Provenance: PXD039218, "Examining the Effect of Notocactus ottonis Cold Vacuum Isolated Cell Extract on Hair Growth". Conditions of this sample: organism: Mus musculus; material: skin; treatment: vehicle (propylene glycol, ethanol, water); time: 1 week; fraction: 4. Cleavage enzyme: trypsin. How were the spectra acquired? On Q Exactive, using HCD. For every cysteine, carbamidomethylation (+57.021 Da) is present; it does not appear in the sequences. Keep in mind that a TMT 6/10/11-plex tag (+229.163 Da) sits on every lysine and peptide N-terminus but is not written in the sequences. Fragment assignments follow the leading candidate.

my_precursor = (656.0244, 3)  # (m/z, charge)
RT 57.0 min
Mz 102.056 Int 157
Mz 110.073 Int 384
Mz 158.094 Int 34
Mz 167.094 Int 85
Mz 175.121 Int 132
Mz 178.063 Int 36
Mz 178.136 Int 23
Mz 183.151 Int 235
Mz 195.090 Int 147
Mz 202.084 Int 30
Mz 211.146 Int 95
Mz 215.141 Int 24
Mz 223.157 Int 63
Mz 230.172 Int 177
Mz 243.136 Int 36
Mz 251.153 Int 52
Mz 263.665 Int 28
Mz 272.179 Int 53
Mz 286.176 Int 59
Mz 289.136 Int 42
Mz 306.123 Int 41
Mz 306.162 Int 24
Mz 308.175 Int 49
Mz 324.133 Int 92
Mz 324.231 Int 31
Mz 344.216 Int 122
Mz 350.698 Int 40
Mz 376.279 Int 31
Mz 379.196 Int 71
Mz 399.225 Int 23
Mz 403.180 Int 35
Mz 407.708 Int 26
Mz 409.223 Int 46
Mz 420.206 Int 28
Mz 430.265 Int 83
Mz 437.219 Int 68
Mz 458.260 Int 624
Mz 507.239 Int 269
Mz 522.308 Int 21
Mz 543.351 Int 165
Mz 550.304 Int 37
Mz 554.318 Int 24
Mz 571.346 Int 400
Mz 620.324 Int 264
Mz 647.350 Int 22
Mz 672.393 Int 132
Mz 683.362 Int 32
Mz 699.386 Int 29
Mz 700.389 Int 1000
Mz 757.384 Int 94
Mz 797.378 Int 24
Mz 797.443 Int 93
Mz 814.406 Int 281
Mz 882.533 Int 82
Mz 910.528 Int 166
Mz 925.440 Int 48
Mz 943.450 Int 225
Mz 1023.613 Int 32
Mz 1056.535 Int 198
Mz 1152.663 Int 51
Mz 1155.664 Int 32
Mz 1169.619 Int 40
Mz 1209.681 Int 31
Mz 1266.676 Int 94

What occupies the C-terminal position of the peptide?
R, arginine.

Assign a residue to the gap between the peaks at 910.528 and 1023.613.
Observed difference: 113.085. Matching residue: leucine or isoleucine (L/I). Residue mass: 113.084.

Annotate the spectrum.
y(1)+ +R 175.121
y(2)+ +M 306.162
y(3)+ +N 420.206
y(4)+ +S 507.239
y(5)+ +I 620.324
y(6)+ +H 757.384
y(6)++ 379.196
y(7)+ +G 814.406
y(7)++ 407.708
y(8)+ +E 943.450
y(9)+ +L 1056.535
y(10)+ +I 1169.619
y(11)+ +P 1266.676
b(1)+ +N 344.216
b(2)+ +N 458.260
b(3)+ +L 571.346
b(4)+ +E 700.389
b(5)+ +P 797.443
b(6)+ +I 910.528
b(7)+ +L 1023.613
b(8)+ +E 1152.663
b(9)+ +G 1209.681
y(1)-NH3+ 158.094
y(2)-NH3+ 289.136
y(3)-NH3+ 403.180
y(7)-NH3+ 797.378
y(8)-H2O+ 925.440
b(3)-NH3+ 554.318
b(4)-NH3+ 683.362
a(2)+ 430.265
a(3)+ 543.351
a(4)+ 672.393
a(6)+ 882.533
internal GH-CO 167.094
internal PI-CO 183.151
internal GH 195.090
internal SN 202.084
internal PI 211.146
internal LE-CO 215.141
internal HI-CO 223.157
internal LE 243.136
internal HI 251.153
internal EGH-H2O 306.123
internal GHI 308.175
internal EGH 324.133
internal PIL 324.231
internal LEGH 437.219
immonium E 102.056
immonium H 110.073
whole tag 230.172

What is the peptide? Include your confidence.
NNLEPILEGHISNMR (near certain)